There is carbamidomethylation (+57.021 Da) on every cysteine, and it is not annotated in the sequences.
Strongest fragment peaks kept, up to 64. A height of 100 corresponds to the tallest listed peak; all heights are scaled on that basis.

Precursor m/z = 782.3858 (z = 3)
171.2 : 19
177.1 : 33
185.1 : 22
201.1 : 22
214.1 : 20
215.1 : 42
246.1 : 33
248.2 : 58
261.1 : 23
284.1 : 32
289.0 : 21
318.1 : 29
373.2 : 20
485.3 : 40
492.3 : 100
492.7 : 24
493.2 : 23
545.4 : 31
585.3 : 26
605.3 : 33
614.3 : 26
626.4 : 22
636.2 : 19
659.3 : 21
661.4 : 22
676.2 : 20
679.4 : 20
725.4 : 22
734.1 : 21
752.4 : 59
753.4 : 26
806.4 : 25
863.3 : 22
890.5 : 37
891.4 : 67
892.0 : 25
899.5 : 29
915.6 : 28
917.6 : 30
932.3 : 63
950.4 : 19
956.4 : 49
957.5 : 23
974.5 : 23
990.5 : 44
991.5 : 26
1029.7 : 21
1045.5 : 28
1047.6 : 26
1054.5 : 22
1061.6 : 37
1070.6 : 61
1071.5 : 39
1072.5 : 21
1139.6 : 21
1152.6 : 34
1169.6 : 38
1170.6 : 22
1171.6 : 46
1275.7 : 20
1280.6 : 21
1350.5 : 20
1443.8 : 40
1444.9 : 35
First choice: GFSEEEALSLIVNGFMEPFTK (confidence 0.99)
PTMs: none
Bond coverage: 9 of 20
Organism: Nitrosopumilus maritimus
Order taken from the database: G1-L8, M16-E17, P18-F19, T20-K21
Annotation: 492.3: y4, 1070.6: y9, 752.4: y6, 248.2: y2, 956.4: y8, 1071.5: y9 iso1, 1169.6: y10, 177.1: a2, 899.5: y7, 1045.5: b10-18, 753.4: y6 iso1, 585.3: y10^2, 957.5: y8 iso1, 863.3: b8, 1170.6: y10 iso1, 1275.7: b12, 950.4: b9

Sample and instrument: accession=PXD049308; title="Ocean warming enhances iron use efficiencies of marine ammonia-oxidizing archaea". Origin (species): Nitrosopumilus maritimus SCM1. Mid-exponential cells; proteins extracted by modified bead-beating method, trypsin digested; LC-MS/MS on Dionex nanoLC coupled to Thermo Orbitrap Fusion. Recorded for this sample: strain: SCM1; material: whole cells; medium: trace metal clean medium with 1 mM ammonia. The digest was prepared with trypsin. Instrument | Orbitrap Fusion. Low-resolution MS/MS; allow 0.5 m/z on fragment masses.